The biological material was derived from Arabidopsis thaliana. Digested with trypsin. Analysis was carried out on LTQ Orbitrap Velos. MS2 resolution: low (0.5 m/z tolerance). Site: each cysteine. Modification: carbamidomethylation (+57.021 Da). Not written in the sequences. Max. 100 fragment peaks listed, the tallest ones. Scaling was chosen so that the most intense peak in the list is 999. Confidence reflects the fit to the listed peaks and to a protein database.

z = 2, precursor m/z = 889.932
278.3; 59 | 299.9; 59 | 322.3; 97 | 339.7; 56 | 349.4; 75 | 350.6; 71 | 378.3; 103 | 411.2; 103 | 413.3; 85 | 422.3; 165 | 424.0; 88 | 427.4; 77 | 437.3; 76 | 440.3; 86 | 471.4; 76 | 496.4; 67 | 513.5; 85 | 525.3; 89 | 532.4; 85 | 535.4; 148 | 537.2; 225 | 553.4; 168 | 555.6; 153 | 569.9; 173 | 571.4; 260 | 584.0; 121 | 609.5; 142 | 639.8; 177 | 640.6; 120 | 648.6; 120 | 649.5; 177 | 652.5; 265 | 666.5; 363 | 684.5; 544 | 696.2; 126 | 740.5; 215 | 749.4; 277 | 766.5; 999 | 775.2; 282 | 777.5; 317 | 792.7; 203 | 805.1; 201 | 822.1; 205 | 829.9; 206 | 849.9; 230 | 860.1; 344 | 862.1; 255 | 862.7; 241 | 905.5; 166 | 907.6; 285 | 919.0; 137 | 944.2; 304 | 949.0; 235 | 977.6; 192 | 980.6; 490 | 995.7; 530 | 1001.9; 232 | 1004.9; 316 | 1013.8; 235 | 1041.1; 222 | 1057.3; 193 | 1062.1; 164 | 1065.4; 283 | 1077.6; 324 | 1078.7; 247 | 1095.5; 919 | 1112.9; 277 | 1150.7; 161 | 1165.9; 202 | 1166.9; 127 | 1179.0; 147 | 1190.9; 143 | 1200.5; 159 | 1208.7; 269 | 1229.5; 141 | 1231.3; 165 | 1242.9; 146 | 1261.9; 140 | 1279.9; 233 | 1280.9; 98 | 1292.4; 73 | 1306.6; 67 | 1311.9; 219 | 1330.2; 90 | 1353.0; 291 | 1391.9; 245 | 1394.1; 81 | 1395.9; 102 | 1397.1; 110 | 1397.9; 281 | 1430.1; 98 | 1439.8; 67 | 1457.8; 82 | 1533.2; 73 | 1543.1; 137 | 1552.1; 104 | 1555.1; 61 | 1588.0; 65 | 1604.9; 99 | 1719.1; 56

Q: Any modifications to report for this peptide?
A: No.

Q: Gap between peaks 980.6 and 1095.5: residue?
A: Gap of 114.9 observed, consistent with residue mass 115.0 for aspartate (D).

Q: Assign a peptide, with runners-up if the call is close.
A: {"DLAAEAIDTLNNTDFR": 0.99}

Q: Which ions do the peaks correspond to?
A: y2 (322.3), y3 (437.3), y5 (652.5), y6 (766.5), y8 (980.6), y9 (1095.5), y10 (1208.7), y11 (1279.9), y13²⁺ (740.5), b6 (571.4), b7 (684.5), b10 (1013.8), b14 (1457.8), b15 (1604.9), y6-NH3 (749.4), b6-H2O (553.4), b7-H2O (666.5), b10-H2O (995.7), b14-H2O (1439.8), b15-NH3 (1588.0), y11 M+1 (1280.9)

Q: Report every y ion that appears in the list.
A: y2, y3, y5, y6, y8, y9, y10, y11 and y13.

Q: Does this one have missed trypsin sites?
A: No missed cleavages.